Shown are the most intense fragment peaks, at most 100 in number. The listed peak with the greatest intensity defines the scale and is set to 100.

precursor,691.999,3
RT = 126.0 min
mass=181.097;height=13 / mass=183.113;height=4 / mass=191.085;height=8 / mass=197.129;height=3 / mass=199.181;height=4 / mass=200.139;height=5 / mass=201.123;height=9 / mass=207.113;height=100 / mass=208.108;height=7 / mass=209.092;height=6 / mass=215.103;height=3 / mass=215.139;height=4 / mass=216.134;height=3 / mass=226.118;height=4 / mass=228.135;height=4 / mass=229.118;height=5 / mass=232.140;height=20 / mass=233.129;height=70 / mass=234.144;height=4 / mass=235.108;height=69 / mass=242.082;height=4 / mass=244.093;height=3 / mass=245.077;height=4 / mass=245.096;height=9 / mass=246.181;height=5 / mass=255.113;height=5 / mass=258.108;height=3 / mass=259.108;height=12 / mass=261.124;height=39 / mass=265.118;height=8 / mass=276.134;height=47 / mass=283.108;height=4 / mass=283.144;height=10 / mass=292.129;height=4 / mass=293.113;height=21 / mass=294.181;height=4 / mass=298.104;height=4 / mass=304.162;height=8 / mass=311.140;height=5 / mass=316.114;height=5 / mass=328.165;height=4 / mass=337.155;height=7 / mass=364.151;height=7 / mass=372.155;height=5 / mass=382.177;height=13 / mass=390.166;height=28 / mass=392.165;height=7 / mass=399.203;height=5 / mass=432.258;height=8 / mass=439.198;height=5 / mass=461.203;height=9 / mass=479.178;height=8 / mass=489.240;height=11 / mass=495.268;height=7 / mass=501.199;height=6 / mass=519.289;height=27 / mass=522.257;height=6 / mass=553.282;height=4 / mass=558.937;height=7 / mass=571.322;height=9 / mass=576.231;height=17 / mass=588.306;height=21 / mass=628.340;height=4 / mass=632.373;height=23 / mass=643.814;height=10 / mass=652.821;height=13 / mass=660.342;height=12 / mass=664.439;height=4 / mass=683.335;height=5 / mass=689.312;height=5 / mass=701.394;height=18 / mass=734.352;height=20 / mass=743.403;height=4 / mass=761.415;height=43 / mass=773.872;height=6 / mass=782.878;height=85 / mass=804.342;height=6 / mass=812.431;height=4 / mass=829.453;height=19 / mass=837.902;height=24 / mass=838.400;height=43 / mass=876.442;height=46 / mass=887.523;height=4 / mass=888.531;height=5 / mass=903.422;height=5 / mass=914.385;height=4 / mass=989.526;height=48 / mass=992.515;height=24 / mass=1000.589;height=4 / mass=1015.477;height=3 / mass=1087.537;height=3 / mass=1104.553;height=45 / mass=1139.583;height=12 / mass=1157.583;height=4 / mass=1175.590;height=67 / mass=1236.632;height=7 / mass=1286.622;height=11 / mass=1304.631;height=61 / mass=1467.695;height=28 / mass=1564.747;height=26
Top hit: AYFQPYEADLDELSKER
Estimated confidence: confident
Mods: none
Chemical formula: C93H136N22O32
Monoisotopic mass: 2072.9691 Da
Backbone bonds with an ion: 14 of 16
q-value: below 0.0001
From protein: Histidine--tRNA ligase (hisS, Q8KFT6)
Location: 183-199
Organism: Chlorobaculum tepidum
Observed mass: 2072.975 Da
Residues the ladder does not order: A1-Y2, E16-R17
Annotated peaks: 207.11 = a2, 782.88 = y13++, 233.13 = int PY-CO, 235.11 = b2, 1175.59 = y10, 1304.63 = y11, 989.53 = y8, 276.13 = int FQ, 876.44 = y7, 1104.55 = y9, 761.42 = y6, 838.40 = y14-NH3++, 261.12 = int PY, 390.17 = int PYE, 1467.70 = y12, 519.29 = y4, 1564.75 = y13, 837.90 = y14-H2O++, 632.37 = y5, 293.11 = int YE, 734.35 = y12++, 576.23 = int PYEAD, 652.82 = y11++, 382.18 = b3, 1286.62 = y11-H2O, 283.14 = int YF-CO, 643.81 = y11-H2O++, 461.20 = int PYEA, 201.12 = int LS, 265.12 = int YE-CO, 432.26 = y3, 304.16 = y2, 479.18 = int YEAD, 495.27 = y8++, 364.15 = int YEA, 773.87 = y13-H2O++, 316.11 = int EAD, 229.12 = int DL, 372.16 = int PYE-H2O, 439.20 = int YFQ, 689.31 = int PYEADL, 311.14 = int YF, 1157.58 = y10-H2O, 226.12 = int QP, 743.40 = y6-H2O, 183.11 = int LS-H2O, 298.10 = int EAD-H2O, 245.08 = int DE, 216.13 = int SK

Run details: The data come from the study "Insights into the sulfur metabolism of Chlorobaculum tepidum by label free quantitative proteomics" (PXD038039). The sample was taken from Chlorobaculum tepidum TLS. The sample: material: whole cell lysate; time: 20 hours post incubation. The enzyme used for digestion was trypsin. The fragmentation method was HCD.